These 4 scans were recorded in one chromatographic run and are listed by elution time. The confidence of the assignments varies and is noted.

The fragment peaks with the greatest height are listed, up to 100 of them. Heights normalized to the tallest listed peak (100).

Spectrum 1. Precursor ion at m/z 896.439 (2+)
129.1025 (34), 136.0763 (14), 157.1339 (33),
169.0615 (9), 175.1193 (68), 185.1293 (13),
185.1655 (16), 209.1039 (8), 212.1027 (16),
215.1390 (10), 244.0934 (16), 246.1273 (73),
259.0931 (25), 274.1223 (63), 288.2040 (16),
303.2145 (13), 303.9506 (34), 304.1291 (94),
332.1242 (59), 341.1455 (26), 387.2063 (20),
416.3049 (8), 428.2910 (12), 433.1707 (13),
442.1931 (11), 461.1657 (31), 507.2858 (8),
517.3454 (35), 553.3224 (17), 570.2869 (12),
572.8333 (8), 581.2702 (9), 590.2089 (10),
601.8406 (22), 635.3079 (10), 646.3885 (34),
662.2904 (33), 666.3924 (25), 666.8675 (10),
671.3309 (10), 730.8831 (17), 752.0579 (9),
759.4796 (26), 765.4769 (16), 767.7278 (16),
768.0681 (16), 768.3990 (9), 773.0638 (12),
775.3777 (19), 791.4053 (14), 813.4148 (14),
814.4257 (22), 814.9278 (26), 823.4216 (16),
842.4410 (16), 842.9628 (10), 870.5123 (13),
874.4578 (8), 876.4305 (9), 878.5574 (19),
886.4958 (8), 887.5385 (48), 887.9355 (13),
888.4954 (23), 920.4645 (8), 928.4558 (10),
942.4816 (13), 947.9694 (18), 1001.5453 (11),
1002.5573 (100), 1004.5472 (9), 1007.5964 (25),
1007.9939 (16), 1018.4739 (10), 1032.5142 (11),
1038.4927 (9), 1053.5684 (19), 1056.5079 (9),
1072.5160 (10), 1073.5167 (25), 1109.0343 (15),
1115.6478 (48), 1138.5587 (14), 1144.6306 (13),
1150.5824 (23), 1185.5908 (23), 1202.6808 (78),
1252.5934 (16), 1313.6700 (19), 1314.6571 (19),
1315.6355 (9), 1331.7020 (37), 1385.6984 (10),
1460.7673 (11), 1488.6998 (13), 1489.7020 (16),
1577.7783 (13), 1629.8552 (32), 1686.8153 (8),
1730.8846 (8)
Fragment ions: y8 = 1002.5573, a3 = 304.1291, y10 = 1202.6808, y1 = 175.1193, b3 = 332.1242, y9 = 1115.6478, y7 = 887.5385, y11 = 1331.7020, y4 = 517.3454, y5 = 646.3885, b4 = 461.1657, y6 = 759.4796, y10++ = 601.8406, y12++ = 730.8831, imm(Y) = 136.0763, y2 = 303.2145, y7-NH3 = 870.5123, parent-NH3++ = 887.9355, a4 = 433.1707, y12 = 1460.7673, b5 = 590.2089, b2 = 169.0615, y3 = 416.3049
Match: N[Ammonia-loss]AYEESLDQLETLKR
Est. probability: 0.75

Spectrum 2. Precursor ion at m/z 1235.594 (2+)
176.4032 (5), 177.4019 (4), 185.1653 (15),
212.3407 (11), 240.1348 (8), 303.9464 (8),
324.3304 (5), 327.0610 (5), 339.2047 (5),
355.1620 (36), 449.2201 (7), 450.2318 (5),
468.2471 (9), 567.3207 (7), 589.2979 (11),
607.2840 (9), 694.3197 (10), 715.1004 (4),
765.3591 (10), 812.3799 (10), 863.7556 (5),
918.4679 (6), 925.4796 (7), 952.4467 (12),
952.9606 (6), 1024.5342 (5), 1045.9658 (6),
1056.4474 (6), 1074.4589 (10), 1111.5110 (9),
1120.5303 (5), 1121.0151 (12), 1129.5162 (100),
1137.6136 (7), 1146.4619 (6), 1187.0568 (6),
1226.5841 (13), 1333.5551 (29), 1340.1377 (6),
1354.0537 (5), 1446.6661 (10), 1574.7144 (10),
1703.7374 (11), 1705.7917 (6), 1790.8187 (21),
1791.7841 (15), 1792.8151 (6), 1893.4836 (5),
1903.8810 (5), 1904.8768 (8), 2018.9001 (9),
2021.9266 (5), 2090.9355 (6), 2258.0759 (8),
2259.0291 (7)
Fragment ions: y23++ = 1129.5162, int. PAAD = 355.1620, y14 = 1333.5551, y18 = 1790.8187, a2 = 185.1653, parent-H2O++ = 1226.5841, y23-NH3++ = 1121.0151, y19++ = 952.4467, y17 = 1703.7374, y15 = 1446.6661, y7 = 694.3197, y8 = 765.3591, y11 = 1074.4589, y16 = 1574.7144, int. PAADL = 468.2471, y6 = 607.2840, y20 = 2018.9001, y19 isotope = 1904.8768, int. PAA = 240.1348, b6 = 567.3207, y4 = 449.2201, b11 = 1137.6136, b17 = 1705.7917, y11-H2O = 1056.4474, b10 = 1024.5342, y19 = 1903.8810, b21 = 2021.9266, y23-H2O++ = 1120.5303
Match: VIPAADLSEQISTAGTEASGTGNMK with a sodium ion in place of a proton (+21.982 Da) (unlocalised)
Est. probability: 0.90

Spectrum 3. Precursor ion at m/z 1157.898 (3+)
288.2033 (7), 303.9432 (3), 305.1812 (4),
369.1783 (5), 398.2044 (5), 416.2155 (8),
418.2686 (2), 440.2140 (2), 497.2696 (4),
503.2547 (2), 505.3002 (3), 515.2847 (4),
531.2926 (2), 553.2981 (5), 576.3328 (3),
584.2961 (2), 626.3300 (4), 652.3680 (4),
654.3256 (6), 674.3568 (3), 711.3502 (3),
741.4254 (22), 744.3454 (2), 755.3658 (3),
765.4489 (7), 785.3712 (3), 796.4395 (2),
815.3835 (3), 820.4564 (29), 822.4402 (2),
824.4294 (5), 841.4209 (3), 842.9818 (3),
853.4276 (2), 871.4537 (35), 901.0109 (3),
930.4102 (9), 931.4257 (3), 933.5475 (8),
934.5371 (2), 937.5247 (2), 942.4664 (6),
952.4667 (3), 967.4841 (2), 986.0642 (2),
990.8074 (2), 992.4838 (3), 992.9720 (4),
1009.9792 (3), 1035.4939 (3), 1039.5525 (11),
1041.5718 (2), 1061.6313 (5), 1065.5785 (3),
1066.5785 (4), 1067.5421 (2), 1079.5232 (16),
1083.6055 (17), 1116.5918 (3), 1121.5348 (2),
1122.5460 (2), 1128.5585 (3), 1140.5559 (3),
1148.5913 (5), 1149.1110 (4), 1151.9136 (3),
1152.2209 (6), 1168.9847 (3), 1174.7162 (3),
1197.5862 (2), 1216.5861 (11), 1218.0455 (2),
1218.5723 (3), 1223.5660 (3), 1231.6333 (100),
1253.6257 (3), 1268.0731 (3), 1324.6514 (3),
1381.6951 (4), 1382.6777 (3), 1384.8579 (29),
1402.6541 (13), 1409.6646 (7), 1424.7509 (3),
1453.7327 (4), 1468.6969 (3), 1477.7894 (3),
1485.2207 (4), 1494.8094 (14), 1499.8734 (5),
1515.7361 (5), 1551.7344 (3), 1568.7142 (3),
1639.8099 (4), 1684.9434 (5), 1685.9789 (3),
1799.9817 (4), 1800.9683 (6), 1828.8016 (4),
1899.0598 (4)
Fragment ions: none
Match: no peptide assigned

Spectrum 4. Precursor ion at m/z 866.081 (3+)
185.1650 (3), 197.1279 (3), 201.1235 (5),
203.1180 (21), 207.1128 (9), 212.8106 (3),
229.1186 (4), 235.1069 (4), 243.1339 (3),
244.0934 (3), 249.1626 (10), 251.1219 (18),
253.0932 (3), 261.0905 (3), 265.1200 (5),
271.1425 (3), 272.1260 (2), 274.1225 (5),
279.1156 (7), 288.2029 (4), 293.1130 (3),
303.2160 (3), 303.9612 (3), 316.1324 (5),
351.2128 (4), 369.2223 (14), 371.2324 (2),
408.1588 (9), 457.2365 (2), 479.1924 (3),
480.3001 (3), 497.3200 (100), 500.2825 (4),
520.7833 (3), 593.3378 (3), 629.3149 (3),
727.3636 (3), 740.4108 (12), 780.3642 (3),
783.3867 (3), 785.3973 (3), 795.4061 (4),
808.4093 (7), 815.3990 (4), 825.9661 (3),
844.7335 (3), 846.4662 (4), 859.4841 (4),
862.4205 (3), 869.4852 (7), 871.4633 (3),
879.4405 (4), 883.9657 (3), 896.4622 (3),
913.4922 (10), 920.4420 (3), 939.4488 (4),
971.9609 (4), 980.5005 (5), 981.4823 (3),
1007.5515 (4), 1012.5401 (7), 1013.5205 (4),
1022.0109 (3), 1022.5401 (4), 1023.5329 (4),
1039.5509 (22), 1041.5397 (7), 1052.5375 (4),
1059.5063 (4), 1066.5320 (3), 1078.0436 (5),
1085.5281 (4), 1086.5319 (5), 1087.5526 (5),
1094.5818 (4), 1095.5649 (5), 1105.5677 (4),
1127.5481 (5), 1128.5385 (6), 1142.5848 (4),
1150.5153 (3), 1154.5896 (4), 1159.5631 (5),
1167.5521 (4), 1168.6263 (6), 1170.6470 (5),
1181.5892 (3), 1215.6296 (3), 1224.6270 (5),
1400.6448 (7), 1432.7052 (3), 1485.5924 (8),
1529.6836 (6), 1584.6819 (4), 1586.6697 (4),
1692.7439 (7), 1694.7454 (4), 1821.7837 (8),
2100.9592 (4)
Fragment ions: y4 = 497.3200, a2 = 251.1219, y8 = 913.4922, y4++ = 249.1626, b3 = 408.1588, b12 = 1485.5924, b2 = 279.1156, y20++ = 1159.5631, y19-NH3++ = 1086.5319, int. PPR = 351.2128, b13 = 1584.6819, y18++ = 1013.5205, y4-NH3 = 480.3001, y8-NH3 = 896.4622, y2 = 303.2160
Match: FMEYEMDLTFVGVVGMLDPPRK, carrying a sodium ion in place of a proton (+21.982 Da) at an undetermined site
Est. probability: 0.40

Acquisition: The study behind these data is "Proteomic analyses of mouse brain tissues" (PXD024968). Material from Mus musculus was analysed. The protease used was trypsin. Fragmentation: HCD; instrument: Q Exactive HF.